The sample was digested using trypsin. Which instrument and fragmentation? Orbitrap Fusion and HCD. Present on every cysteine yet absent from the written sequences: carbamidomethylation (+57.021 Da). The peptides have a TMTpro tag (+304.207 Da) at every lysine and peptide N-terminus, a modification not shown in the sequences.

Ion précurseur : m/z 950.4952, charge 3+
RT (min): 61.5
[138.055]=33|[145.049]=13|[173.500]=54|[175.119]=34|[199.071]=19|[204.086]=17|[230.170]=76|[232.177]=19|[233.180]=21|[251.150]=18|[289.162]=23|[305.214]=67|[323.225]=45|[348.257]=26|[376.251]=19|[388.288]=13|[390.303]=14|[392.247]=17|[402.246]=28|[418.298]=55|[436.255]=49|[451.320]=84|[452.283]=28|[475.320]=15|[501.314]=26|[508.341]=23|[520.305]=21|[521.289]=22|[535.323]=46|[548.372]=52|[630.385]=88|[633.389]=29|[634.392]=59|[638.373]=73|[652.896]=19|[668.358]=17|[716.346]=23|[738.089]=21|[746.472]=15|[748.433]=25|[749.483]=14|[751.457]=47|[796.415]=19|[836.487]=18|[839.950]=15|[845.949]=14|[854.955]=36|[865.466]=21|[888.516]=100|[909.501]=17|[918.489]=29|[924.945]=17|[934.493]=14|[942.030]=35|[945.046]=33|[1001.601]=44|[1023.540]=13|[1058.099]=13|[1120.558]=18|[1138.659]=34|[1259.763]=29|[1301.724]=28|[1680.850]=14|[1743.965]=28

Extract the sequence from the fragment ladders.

The 3+ precursor at m/z 950.4952 corresponds to a neutral mass of 2848.464 Da.

y-ion ladder, read starting at the C-terminus, from H2O plus a proton (19.018):
y1 175.119: +156.101 = R
y 289.162: +114.043 = maybe N, or G + G
y 402.246: +113.084 = L/I
y 501.314: +99.068 = V
y 638.373: +137.059 = H
y 751.457: +113.084 = L/I
y 888.516: +137.059 = H
y 1001.601: +113.085 = L/I
y 1138.659: +137.058 = H
y 1301.724: +163.065 = Y
From the last y ion to the intact peptide (MH+): 1547.75 = an unresolved gap

b-ion ladder, read starting at the N-terminus, from a single proton (1.007):
b1 436.255: +435.248 = M with the terminal +304.21
b2 535.323: +99.068 = V
b3 634.392: +99.069 = V
b4 748.433: +114.041 = N
b 934.493: +186.060 = possibly W, or A + D, or E + G (order not shown)
b 1120.558: +186.065 = possibly W, or A + D, or E + G (order not shown)

Across the two ladders, b 1120.558 to the complement of y 1301.724: 428.20 = an unresolved gap

Reading, N- to C-terminus: MVVN[186.060 Da][186.065 Da][428.20 Da]YHLHLHVL[114.043 Da]R (unresolved stretches are given as masses). Mass does not tell L from I, so L stands for either.

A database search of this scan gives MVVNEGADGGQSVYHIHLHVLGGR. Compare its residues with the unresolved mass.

186.060: EG, 186.064 by calculation
186.065: AD, 186.064 by calculation
428.20: GGQSV, 428.202 by calculation
114.043: GG, 114.043 by calculation
The whole peptide comes to 2848.473 Da, against 2848.464 measured.

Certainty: 99%
Peak labels: y8 at 888.516, y6 at 638.373, tag ion at 305.214, b3 at 634.392, b1 at 436.255, y7 at 751.457, b2 at 535.323, y9 at 1001.601, y1 at 175.119, y10 at 1138.659, y11 at 1301.724, y4 at 402.246, y5 at 501.314, b4 at 748.433, y3 at 289.162, y16++ at 865.466, b8 at 1120.558, b15++ at 924.945, b6 at 934.493